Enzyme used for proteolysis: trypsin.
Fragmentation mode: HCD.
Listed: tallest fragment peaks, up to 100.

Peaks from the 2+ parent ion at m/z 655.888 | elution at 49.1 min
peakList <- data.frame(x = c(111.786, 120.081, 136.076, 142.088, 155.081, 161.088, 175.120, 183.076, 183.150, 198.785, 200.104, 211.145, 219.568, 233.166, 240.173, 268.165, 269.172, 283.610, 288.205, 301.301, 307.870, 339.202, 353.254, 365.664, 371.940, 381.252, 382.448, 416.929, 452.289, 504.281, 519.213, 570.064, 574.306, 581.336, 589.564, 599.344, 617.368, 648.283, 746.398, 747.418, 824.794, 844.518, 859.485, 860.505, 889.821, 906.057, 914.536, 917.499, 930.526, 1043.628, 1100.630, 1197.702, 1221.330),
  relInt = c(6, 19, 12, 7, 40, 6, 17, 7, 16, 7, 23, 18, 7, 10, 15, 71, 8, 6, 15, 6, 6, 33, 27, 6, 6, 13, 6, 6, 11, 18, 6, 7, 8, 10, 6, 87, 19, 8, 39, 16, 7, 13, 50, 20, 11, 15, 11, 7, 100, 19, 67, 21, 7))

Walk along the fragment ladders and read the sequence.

The precursor at m/z 655.888, charge 2+, has a neutral mass of 1309.761 Da.

y ladder, starting at 19.018 for water plus a proton, read from the C-terminus:
y1 175.120: +156.102 = R
y2 288.205: +113.085 = L/I
y4 504.281: +216.076 = possibly D + T, or E + S (order not shown)
y5 617.368: +113.087 = L/I
y6 746.398: +129.030 = E
y7 859.485: +113.087 = L/I
y8 930.526: +71.041 = A
y9 1043.628: +113.102 = L/I
y10 1100.630: +57.002 = G
y11 1197.702: +97.072 = P
Between the last y ion and the whole peptide (MH+): 113.07 = L/I

The b ladder begins at 1.007 (a proton) and is read from the N-terminus:
b2 211.145: +210.138 = possibly L/I + P (order not shown)
b3 268.165: +57.020 = G
b4 381.252: +113.087 = L/I
b5 452.289: +71.037 = A

Result: LPGLALEL<gap 216.076>LR, incomplete where a mass is shown. I and L are not distinguished.

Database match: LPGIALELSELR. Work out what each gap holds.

Gap 216.076 -> SE (216.075)
Total: 1309.761 Da calculated, 1309.761 Da from the precursor.

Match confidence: 99%
Matched peaks: int(PG) at 155.081, y1 at 175.120, a2 at 183.150, b2 at 211.145, a3 at 240.173, b3 at 268.165, y2 at 288.205, int(PGIA) at 339.202, a4 at 353.254, b4 at 381.252, b5 at 452.289, y4 at 504.281, int(PGIALE) at 581.336, y11(2+) at 599.344, y5 at 617.368, y6 at 746.398, y7 at 859.485, y8 at 930.526, y9 at 1043.628, y10 at 1100.630, y11 at 1197.702